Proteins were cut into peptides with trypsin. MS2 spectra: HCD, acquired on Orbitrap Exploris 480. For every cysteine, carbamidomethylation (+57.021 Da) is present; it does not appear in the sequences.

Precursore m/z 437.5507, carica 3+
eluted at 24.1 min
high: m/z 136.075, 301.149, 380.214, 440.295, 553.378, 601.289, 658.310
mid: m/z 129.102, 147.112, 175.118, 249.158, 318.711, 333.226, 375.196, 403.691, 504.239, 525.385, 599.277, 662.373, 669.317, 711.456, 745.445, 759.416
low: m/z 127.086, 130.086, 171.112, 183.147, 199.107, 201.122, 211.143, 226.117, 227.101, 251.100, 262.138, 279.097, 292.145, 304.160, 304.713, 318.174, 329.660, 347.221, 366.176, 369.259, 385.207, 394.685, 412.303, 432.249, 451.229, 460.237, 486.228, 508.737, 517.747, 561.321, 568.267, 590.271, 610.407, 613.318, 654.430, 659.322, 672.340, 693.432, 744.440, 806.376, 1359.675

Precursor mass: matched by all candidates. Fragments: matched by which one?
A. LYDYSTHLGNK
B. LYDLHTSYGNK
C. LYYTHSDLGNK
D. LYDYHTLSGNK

Which one? B, LYDLHTSYGNK. b and y ions matched: 5 for A, 9 for B, 4 for C and 5 for D.

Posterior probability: 0.99
Peaks accounted for: y1-H2O = 129.102 | y1-NH3 = 130.086 | imm Y = 136.075 | y1 = 147.112 | a2 = 249.158 | y3-NH3 = 301.149 | y3 = 318.174 | internal-DLH = 366.176 | y7-H2O++ = 394.685 | y7++ = 403.691 | y8-H2O++ = 451.229 | y8++ = 460.237 | y9-H2O++ = 508.737 | y9++ = 517.747 | y5 = 568.267 | y10-H2O++ = 590.271 | y10++ = 599.277 | y6 = 669.317 | y7 = 806.376